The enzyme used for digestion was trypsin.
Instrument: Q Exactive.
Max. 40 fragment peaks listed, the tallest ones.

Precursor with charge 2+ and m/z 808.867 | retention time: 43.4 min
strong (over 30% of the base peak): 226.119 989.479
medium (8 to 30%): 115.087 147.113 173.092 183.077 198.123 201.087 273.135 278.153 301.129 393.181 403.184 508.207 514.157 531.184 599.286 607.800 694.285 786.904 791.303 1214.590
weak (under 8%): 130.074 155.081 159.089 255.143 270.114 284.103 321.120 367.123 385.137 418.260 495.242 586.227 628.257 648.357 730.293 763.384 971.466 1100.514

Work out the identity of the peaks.
  147.113 y1 +K
  648.357 y6
  763.384 y7 +D
  989.479 y9 +PE
  495.242 y9^2+
  1214.590 y11 +PQ
  607.800 y11^2+
  201.087 b2 +EA
  628.257 b6
  971.466 y9-H2O
  1100.514 y10-NH3
  599.286 y11-NH3^2+
  183.077 b2-H2O
  385.137 b4-H2O
  173.092 a2
  198.123 internal PQ-CO
  226.119 internal PQ

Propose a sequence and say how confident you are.
1) EASDPQPEDTESALK - 0.99

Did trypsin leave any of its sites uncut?
No, none.